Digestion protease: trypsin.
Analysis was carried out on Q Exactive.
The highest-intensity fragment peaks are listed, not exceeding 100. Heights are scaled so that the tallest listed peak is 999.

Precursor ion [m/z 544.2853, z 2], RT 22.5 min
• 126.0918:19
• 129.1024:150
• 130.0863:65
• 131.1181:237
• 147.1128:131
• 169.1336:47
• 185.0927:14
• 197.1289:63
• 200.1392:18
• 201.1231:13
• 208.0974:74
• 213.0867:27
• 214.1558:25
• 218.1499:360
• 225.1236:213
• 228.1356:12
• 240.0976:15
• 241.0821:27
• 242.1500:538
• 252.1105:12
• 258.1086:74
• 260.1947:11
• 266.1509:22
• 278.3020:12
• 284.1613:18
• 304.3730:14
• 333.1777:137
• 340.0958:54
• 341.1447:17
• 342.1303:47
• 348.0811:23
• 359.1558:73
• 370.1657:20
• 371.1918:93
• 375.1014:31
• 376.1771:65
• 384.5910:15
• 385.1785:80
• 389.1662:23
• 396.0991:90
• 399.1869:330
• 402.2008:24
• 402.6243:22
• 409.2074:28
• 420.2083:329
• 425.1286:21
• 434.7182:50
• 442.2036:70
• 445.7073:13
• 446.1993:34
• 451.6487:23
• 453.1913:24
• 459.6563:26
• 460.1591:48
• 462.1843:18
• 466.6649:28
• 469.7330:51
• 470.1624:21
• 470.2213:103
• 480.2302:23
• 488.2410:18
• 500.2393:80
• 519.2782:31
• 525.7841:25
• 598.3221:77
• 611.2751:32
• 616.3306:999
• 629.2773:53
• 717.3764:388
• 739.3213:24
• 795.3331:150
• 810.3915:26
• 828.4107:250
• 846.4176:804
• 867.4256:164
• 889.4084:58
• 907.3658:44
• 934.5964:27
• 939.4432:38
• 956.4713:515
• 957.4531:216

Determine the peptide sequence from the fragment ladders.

The precursor sits at m/z 544.2853 with charge 2+, so the neutral mass is 1086.556 Da.

Start at 19.018 (water plus a proton) and follow the y series from the C-terminus:
y1 147.1128: +128.0950 = K
y2 218.1499: +71.0371 = A
y3 333.1777: +115.0278 = a gap consistent with D
y4 420.2083: +87.0306 = S
y5 519.2782: +99.0699 = V
y6 616.3306: +97.0524 = P
y7 717.3764: +101.0458 = T
y8 846.4176: +129.0412 = E
The whole peptide (MH+) lies 241.15 above the last y ion, matching possibly L/I + Q (order not shown)

b series, read from the N-terminus, beginning at a proton (1.007):
b2 242.1500: +241.1427 = possibly L/I + Q (order not shown)
b3 371.1918: +129.0418 = E

Result: [241.1427]ETPVS[115.0278]AK, incomplete where a mass is shown.

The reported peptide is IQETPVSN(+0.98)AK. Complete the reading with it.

241.1427: IQ, 241.143 by calculation
115.0278: N(+0.98), 115.027 by calculation
Its calculated mass is 1086.556 Da, and the precursor gives 1086.556.

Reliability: secure
What each peak is: 147.1128 y1+; 218.1499 y2+; 333.1777 y3+; 420.2083 y4+; 519.2782 y5+; 616.3306 y6+; 717.3764 y7+; 846.4176 y8+; 242.1500 b2+; 371.1918 b3+; 129.1024 y1-H2O+; 130.0863 y1-NH3+; 200.1392 y2-H2O+; 201.1231 y2-NH3+; 402.2008 y4-H2O+; 598.3221 y6-H2O+; 828.4107 y8-H2O+; 956.4713 y9-H2O+; 957.4531 y9-NH3+; 225.1236 b2-NH3+; 214.1558 a2+; 169.1336 int. PV-CO; 197.1289 int. PV; 240.0976 int. QE-H2O; 258.1086 int. QE; 266.1509 int. PVS-H2O; 284.1613 int. PVS; 341.1447 int. QET-H2O; 359.1558 int. QET; 399.1869 int. PVSN(+0.98); 470.2213 int. PVSN(+0.98)A